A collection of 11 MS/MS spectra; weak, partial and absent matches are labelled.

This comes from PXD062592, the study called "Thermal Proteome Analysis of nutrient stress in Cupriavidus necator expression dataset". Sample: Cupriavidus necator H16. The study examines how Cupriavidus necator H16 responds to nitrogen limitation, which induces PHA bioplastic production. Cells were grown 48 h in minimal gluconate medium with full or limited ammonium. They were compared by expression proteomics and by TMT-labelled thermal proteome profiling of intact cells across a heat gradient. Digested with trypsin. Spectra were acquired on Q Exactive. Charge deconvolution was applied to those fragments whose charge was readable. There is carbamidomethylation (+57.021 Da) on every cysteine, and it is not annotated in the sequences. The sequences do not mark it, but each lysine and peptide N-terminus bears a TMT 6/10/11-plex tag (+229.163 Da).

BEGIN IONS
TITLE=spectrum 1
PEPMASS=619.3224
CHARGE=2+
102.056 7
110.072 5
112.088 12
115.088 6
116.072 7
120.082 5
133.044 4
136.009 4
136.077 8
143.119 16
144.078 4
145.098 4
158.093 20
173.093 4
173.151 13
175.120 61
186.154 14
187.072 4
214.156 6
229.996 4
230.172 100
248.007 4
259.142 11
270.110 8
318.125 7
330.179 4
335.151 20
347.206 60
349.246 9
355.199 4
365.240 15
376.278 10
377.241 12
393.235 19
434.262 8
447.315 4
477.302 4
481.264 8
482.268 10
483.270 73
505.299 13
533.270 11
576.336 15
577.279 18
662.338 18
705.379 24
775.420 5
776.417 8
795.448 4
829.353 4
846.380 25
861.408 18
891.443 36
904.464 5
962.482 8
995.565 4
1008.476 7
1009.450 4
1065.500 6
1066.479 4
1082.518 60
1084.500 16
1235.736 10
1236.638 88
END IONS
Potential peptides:
1. FGAAEADATR 0.99
Elemental formula: C50[13C]4H85N14[15N]O18
Error: +0.1 ppm
Source protein: Signal peptidase I (lepB, Q0K8N1)
Fragment assignments: [(102.056, "imm. E"), (112.088, "imm. R-NH3"), (120.082, "imm. F"), (158.093, "y1-NH3"), (175.120, "y1"), (230.172, "intact tag"), (259.142, "y2-NH3"), (330.179, "y3-NH3"), (347.206, "y3"), (349.246, "a1"), (377.241, "b1"), (434.262, "b2"), (477.302, "a3"), (505.299, "b3"), (533.270, "y5"), (576.336, "b4"), (705.379, "b5"), (776.417, "b6"), (861.408, "y9"), (891.443, "b7"), (962.482, "b8")]

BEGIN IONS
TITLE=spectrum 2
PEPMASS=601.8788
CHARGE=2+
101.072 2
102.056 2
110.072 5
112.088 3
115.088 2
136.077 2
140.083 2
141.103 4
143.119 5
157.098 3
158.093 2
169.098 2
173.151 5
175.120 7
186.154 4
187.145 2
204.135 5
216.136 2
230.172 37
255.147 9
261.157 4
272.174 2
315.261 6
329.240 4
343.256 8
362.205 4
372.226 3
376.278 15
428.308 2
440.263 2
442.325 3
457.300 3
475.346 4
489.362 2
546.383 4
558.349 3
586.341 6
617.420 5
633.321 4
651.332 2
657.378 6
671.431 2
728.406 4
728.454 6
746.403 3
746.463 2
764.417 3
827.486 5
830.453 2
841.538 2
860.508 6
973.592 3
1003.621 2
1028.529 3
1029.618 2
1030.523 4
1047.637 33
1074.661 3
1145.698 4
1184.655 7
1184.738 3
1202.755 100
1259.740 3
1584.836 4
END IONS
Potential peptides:
1. LNEAAVK 0.95
Elemental formula: C48[13C]8H97N11[15N]2O15
Error: -0.5 ppm
Source protein: Probable extra-cytoplasmic solute receptor (H16_A0592, Q0KE31)
Fragment assignments: [(102.056, "imm. E"), (230.172, "intact tag"), (315.261, "a1"), (343.256, "b1"), (376.278, "y1"), (457.300, "b2"), (475.346, "y2"), (546.383, "y3"), (558.349, "a3"), (586.341, "b3"), (617.420, "y4"), (657.378, "b4"), (728.454, "y5-H2O"), (746.463, "y5"), (827.486, "b6"), (860.508, "y6"), (1202.755, "parent")]

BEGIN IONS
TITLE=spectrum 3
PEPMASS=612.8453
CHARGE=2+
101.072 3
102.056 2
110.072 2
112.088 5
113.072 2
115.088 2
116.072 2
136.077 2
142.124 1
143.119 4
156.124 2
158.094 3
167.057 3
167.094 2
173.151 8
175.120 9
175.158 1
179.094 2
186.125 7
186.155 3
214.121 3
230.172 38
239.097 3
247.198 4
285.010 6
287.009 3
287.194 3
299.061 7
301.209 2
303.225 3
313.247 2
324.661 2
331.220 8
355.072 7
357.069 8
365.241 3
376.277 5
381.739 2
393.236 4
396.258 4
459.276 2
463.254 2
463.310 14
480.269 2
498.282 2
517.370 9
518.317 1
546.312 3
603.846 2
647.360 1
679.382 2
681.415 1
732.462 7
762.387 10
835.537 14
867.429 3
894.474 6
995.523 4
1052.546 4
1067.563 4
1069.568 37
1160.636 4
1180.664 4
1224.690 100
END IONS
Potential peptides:
1. TSQTDSK 0.50
2. something unlisted 0.50
Fragment assignments: [(101.072, "imm. Q"), (230.172, "intact tag"), (303.225, "a1"), (331.220, "b1"), (376.277, "y1"), (463.310, "y2"), (518.317, "a3"), (546.312, "b3"), (603.846, "parent-H2O²⁺"), (647.360, "b4"), (679.382, "y4"), (762.387, "b5"), (894.474, "y6"), (1224.690, "parent")]

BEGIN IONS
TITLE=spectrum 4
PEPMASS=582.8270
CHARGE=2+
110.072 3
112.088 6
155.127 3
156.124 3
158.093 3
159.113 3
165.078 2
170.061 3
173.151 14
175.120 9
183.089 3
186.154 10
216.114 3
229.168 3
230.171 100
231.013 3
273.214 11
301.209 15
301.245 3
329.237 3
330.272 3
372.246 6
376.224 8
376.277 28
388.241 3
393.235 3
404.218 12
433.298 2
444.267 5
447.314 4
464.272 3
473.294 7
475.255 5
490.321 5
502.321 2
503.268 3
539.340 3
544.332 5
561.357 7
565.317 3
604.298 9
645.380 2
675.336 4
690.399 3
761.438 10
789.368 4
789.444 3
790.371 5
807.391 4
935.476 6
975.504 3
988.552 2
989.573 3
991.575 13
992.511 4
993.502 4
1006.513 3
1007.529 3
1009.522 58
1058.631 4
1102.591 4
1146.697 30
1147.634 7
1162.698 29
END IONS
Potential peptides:
1. MGGEANK 0.60
2. something unlisted 0.40
Fragment assignments: [(230.171, "intact tag"), (376.277, "y1"), (473.294, "y2-NH3"), (475.255, "b3"), (490.321, "y2"), (544.332, "y3-NH3"), (561.357, "y3"), (604.298, "b4"), (675.336, "b5"), (690.399, "y4")]

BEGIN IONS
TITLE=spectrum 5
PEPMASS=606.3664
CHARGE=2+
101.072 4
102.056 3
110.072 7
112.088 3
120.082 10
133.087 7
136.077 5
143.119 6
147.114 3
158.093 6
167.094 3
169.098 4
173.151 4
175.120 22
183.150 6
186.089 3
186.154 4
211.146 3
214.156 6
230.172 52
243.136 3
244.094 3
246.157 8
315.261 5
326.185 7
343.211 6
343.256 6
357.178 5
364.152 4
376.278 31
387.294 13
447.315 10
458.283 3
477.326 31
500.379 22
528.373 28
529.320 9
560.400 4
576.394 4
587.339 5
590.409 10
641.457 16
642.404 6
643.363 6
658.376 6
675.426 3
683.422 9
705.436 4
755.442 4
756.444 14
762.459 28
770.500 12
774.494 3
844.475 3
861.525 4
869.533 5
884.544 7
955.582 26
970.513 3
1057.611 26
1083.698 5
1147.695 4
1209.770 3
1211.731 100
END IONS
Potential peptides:
1. IADNLIPAR 0.90
Elemental formula: C51[13C]4H95N14[15N]O15
Error: -4.5 ppm
Source protein: DUF3492 domain-containing protein (H16_B2199, Q0JZ43)
Fragment assignments: [(112.088, "imm. R-NH3"), (158.093, "y1-NH3"), (175.120, "y1"), (230.172, "intact tag"), (246.157, "y2"), (315.261, "a1"), (326.185, "y3-NH3"), (343.211, "y3"), (343.256, "b1"), (529.320, "b3"), (643.363, "b4"), (683.422, "y6"), (756.444, "b5"), (869.533, "b6"), (1211.731, "parent")]

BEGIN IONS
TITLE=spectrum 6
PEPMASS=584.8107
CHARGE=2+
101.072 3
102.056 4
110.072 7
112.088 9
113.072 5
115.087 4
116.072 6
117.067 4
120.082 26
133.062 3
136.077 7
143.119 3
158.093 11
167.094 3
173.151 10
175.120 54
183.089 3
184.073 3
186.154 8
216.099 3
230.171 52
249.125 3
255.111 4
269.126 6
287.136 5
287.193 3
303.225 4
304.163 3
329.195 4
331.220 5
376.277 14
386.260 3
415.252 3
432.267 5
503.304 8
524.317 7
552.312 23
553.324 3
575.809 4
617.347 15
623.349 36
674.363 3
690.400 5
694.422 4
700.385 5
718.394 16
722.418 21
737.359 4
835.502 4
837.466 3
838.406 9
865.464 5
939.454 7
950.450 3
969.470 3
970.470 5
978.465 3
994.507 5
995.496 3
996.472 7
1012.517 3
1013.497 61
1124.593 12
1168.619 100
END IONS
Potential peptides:
1. TTANTFER 0.95
Elemental formula: C47[13C]4H82N13[15N]O17
Error: -1.6 ppm
Source protein: Cation/multidrug efflux system, mebrane-fusion component (acrA8, Q0K3P5)
Fragment assignments: [(102.056, "imm. E"), (112.088, "imm. R-NH3"), (120.082, "imm. F"), (158.093, "y1-NH3"), (175.120, "y1"), (230.171, "intact tag"), (287.136, "y2-NH3"), (303.225, "a1"), (304.163, "y2"), (331.220, "b1"), (432.267, "b2"), (503.304, "b3"), (575.809, "parent-H2O²⁺"), (617.347, "b4"), (690.400, "a5"), (700.385, "b5-H2O"), (718.394, "b5"), (737.359, "y6"), (837.466, "a6"), (838.406, "y7"), (865.464, "b6"), (994.507, "b7"), (1168.619, "parent")]

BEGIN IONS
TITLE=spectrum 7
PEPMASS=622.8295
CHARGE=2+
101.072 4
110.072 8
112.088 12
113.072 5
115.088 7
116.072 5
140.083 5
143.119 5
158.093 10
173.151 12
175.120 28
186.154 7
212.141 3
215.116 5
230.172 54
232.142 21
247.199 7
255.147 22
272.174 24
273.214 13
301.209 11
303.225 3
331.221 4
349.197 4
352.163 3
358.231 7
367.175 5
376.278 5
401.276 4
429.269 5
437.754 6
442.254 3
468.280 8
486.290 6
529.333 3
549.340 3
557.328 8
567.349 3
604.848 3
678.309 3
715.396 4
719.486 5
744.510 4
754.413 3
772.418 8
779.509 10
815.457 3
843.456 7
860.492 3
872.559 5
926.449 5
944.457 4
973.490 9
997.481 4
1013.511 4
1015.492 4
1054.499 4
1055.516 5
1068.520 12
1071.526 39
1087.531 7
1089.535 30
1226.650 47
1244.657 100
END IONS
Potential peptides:
1. THVTTEDGR 0.50
2. something unlisted 0.50
Fragment assignments: [(110.072, "imm. H"), (112.088, "imm. R-NH3"), (158.093, "y1-NH3"), (175.120, "y1"), (215.116, "y2-NH3"), (230.172, "intact tag"), (232.142, "y2"), (303.225, "a1"), (331.221, "b1"), (468.280, "b2"), (549.340, "b3-H2O"), (567.349, "b3"), (678.309, "y6"), (1013.511, "b7"), (1244.657, "parent")]

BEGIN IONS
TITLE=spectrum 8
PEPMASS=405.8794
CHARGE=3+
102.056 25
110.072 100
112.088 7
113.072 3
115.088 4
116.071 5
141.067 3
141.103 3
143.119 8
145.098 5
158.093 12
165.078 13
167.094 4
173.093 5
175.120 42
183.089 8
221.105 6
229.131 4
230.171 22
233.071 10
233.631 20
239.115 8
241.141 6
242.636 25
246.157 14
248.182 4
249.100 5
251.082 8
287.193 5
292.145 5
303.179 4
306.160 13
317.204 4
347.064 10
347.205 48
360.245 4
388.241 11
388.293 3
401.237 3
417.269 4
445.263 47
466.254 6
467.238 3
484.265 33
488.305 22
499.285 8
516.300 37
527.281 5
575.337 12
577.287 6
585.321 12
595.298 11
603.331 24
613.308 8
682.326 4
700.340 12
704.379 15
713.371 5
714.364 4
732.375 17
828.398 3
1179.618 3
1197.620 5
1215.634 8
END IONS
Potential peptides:
1. GTGASEHTAR 0.99
Elemental formula: C46[13C]4H83N16[15N]O18
Error: -3.5 ppm
Source protein: Alpha/beta fold hydrolase (mhpC, Q0K2B3)
Fragment assignments: [(102.056, "imm. E"), (110.072, "imm. H"), (112.088, "imm. R-NH3"), (145.098, "int(TA-CO)"), (158.093, "y1-NH3"), (173.093, "int(TA)"), (175.120, "y1"), (221.105, "int(HT-H2O)"), (229.131, "y2-NH3"), (230.171, "intact tag"), (233.631, "y4-H2O²⁺"), (239.115, "int(HT)"), (242.636, "y4²⁺"), (246.157, "y2"), (287.193, "b1"), (347.205, "y3"), (360.245, "a2"), (388.241, "b2"), (417.269, "a3"), (445.263, "b3"), (466.254, "y4-H2O"), (467.238, "y4-NH3"), (484.265, "y4"), (488.305, "a4"), (516.300, "b4"), (575.337, "a5"), (585.321, "b5-H2O"), (595.298, "y5-H2O"), (603.331, "b5"), (613.308, "y5"), (682.326, "y6-H2O"), (700.340, "y6"), (704.379, "a6"), (714.364, "b6-H2O"), (732.375, "b6"), (828.398, "y8"), (1215.634, "parent")]

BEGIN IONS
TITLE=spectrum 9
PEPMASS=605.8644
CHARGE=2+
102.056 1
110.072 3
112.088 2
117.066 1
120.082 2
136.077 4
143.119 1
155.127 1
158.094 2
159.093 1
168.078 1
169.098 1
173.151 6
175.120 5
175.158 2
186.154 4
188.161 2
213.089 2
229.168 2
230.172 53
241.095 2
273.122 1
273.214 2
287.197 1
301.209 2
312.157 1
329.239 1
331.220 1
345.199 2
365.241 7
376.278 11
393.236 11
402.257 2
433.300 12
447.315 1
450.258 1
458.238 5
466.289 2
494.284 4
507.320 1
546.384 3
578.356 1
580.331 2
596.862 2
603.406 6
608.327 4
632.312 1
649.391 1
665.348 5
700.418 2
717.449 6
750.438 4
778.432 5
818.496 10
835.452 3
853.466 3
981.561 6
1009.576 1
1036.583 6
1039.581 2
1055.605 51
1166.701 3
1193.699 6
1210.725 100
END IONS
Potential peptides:
1. YTNGLGK 0.95
Elemental formula: C49[13C]8H93N11[15N]2O15
Error: +1.6 ppm
Source protein: ABC-type transporter, periplasmic component: NitT family (H16_A0359, Q0KER1)
Fragment assignments: [(136.077, "imm. Y"), (230.172, "intact tag"), (273.122, "int(TNG)"), (365.241, "a1"), (376.278, "y1"), (393.236, "b1"), (433.300, "y2"), (466.289, "a2"), (494.284, "b2"), (546.384, "y3"), (580.331, "a3"), (596.862, "parent-H2O²⁺"), (603.406, "y4"), (608.327, "b3"), (665.348, "b4"), (700.418, "y5-NH3"), (717.449, "y5"), (750.438, "a5"), (778.432, "b5"), (818.496, "y6"), (835.452, "b6"), (1210.725, "parent")]

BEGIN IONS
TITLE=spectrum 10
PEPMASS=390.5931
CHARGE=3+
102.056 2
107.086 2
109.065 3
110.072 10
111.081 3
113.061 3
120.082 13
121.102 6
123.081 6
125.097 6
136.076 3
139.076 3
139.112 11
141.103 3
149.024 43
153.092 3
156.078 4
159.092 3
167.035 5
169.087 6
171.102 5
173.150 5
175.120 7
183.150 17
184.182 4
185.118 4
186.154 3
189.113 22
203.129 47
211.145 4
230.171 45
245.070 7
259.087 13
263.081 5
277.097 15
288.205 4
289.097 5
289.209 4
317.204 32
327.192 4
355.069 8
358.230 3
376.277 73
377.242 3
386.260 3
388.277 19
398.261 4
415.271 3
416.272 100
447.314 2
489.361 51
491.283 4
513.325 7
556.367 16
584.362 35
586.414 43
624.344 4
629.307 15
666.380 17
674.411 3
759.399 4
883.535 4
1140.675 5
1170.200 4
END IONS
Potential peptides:
1. SVPAPLK 0.90
Elemental formula: C49[13C]8H98N10[15N]2O13
Error: -0.9 ppm
Source protein: Acyl carrier protein phosphodiesterase (H16_A2290, Q0K9D5)
Fragment assignments: [(183.150, "int(PL-CO)"), (211.145, "int(PL)"), (230.171, "intact tag"), (289.209, "a1"), (317.204, "b1"), (376.277, "y1"), (388.277, "a2"), (398.261, "b2-H2O"), (416.272, "b2"), (489.361, "y2"), (513.325, "b3"), (556.367, "a4"), (584.362, "b4"), (586.414, "y3")]

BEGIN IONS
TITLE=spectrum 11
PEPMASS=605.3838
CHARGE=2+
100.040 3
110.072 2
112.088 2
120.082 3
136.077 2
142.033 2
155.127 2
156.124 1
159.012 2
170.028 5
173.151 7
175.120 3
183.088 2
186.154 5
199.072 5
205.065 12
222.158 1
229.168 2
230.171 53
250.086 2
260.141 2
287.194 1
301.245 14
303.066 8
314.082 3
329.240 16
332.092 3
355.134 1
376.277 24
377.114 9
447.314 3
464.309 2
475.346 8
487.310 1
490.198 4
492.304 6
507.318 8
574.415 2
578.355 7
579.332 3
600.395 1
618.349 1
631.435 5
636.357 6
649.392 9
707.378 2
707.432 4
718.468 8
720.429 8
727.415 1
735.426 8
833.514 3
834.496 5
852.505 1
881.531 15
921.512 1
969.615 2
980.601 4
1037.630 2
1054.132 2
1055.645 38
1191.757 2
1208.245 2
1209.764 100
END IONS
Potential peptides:
1. VYSGVVK 0.95
Elemental formula: C51[13C]8H98N10[15N]2O14
Error: -0.3 ppm
Source protein: Elongation factor G (fusA, A0A1K0ISR6)
Fragment assignments: [(136.077, "imm. Y"), (230.171, "intact tag"), (301.245, "a1"), (329.240, "b1"), (376.277, "y1"), (464.309, "a2"), (475.346, "y2"), (492.304, "b2"), (574.415, "y3"), (579.332, "b3"), (618.349, "b4-H2O"), (631.435, "y4"), (636.357, "b4"), (707.432, "a5"), (718.468, "y5"), (735.426, "b5"), (834.496, "b6"), (881.531, "y6"), (1209.764, "parent")]